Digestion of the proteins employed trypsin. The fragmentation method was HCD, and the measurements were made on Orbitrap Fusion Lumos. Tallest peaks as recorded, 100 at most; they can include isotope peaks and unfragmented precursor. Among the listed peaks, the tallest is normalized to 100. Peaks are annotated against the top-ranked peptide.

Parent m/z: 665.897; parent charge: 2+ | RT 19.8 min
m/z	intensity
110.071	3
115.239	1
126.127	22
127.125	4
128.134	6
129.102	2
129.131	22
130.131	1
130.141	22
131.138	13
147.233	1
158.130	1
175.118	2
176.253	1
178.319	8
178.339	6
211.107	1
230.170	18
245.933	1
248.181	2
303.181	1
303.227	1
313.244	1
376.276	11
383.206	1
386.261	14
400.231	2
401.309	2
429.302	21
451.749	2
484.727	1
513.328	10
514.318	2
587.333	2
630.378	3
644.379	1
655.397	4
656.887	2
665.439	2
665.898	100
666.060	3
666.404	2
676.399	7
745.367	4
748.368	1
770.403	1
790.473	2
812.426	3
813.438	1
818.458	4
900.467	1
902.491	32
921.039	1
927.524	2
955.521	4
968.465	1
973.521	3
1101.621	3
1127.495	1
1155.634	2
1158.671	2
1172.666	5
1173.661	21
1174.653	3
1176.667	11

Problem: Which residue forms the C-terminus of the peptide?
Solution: Lysine (K).

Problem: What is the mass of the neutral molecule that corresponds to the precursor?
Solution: 1329.779 Da [(m/z − 1.00728) × 2].

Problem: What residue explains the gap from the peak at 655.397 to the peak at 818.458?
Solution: The peaks are 163.061 apart, matching tyrosine (Y) with residue mass 163.063.

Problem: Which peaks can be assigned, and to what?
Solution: 376.276 y1 +K(+229.16), 513.328 y2 +H, 676.399 y3 +Y, 902.491 y5 +PE, 451.749 y5²⁺, 630.378 y6²⁺ +K(+229.16), 429.302 b2 +AK(+229.16), 655.397 b4 +PE, 818.458 b5 +Y, 955.521 b6 +H, 401.309 a2, 927.524 a6, 656.887 p-H2O²⁺, 665.898 p²⁺, 110.071 immonium H, 230.170 cleaved tag, 126.127 tag reporter, 127.125 tag reporter, 128.134 tag reporter, 129.131 tag reporter, 130.131 tag reporter, 130.141 tag reporter, 131.138 tag reporter, 666.404 p²⁺ iso1

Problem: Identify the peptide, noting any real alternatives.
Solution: AK(+229.16)PEYHK(+229.16) - fairly confident

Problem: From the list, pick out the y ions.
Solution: y1, y2, y3, y5 and y6.

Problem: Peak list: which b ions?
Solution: b2, b4, b5 and b6.

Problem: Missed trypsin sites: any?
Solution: No site was missed.